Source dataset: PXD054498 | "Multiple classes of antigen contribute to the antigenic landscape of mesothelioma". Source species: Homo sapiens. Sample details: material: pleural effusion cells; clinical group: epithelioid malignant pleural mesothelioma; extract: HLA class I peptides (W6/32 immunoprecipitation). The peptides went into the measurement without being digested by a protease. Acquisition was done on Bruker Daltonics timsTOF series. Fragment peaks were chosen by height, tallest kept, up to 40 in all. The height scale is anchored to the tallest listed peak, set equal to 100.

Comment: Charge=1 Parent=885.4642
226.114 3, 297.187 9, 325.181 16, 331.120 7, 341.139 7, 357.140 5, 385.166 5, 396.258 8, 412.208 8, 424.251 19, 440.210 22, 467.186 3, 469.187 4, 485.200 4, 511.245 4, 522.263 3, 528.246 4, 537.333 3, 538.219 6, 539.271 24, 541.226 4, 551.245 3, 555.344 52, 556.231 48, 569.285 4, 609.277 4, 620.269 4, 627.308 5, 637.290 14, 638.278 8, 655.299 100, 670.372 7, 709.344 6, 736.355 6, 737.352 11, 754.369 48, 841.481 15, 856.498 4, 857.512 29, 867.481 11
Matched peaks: 555.34 y6 | 670.37 y7 +D | 331.12 b3 +SQD | 485.20 b5 +PG | 556.23 b6 +A | 655.30 b7 +V | 754.37 b8 +V | 467.19 b5-H2O | 538.22 b6-H2O | 637.29 b7-H2O | 638.28 b7-NH3 | 736.36 b8-H2O | 737.35 b8-NH3 | 627.31 a7 | 226.11 internal PGA | 325.18 internal PGAV | 341.14 internal QDP | 424.25 internal PGAVV
Peptide candidates:
1. SQDPGAVVL | 0.99
Mods: none
Formula: C38H64N10O14
Mass error: -3.9 ppm
Bonds covered: 6 of 8
Protein: Phospholipid-transporting ATPase IA (ATP8A1, Q9Y2Q0)
Position in protein: 1091-1099
Taxon: Homo sapiens
Stretches of unproven order: S1-Q2, P4-G5